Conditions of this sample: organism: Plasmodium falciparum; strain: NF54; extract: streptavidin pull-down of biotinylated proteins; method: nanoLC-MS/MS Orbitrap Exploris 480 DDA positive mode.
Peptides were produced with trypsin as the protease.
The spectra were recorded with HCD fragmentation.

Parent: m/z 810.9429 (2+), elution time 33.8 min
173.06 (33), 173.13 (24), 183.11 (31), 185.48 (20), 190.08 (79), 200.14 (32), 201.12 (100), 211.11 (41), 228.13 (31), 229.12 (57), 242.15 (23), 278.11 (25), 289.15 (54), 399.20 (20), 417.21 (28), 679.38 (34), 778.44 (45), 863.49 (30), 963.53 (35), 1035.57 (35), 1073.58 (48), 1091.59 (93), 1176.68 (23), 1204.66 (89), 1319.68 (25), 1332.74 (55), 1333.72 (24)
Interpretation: EVISIHVGQAGIQVGN, confident, 99%
Mods: none | Formula: C70H117N21O23 | Theoretical neutral mass: 1619.8631 Da | Explained intensity: 81% | Measured neutral mass: 1619.871 Da
Interpreted peaks:
173.06 33 y2-NH3+
173.13 24 ?
183.11 31 ?
185.48 20 ?
190.08 79 y2+
200.14 32 int. QV-CO
201.12 100 a2+
211.11 41 b2-H2O+
228.13 31 int. QV
229.12 57 b2+
242.15 23 int. IQ
278.11 25 ?
289.15 54 y3+
399.20 20 y4-H2O+
417.21 28 y4+
679.38 34 b6+
778.44 45 b7+
863.49 30 ?
963.53 35 b9+
1035.57 35 ?
1073.58 48 b11-H2O+
1091.59 93 b11+
1176.68 23 a12+
1204.66 89 b12+
1319.68 25 ?
1332.74 55 b13+
1333.72 24 ?